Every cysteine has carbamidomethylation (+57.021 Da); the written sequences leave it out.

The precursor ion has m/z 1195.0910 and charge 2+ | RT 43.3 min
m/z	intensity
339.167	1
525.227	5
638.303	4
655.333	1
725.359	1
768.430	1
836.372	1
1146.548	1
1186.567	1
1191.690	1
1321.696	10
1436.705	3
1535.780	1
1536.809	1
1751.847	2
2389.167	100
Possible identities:
1) (-17.03)-QLNADISEVDPEIVDIIEHEK (0.90)
Mods: cyclisation to pyroglutamate on the N-terminus
Matched intensity: 97%
Bonds covered: 9 of 20
Precursor neutral mass: 2388.167 Da
Order not fixed by the main ion series: Q1-N3, A4-D5, P11-D15, I17-K21
Fragment annotation:
339.167	1	b3
525.227	5	b5
638.303	4	b6
655.333	1	y5
725.359	1	b7
768.430	1	y6
836.372	1	b8-H2O
1146.548	1	none
1186.567	1	p-NH3^2+
1191.690	1	none
1321.696	10	y11
1436.705	3	y12
1535.780	1	y13
1536.809	1	none
1751.847	2	y15
2389.167	100	p

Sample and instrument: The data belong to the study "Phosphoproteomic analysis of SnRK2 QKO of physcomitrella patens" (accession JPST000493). Experimental condition: organism: Physcomitrella patens. Peptides were produced with trypsin as the protease. Spectra from TripleTOF 5600.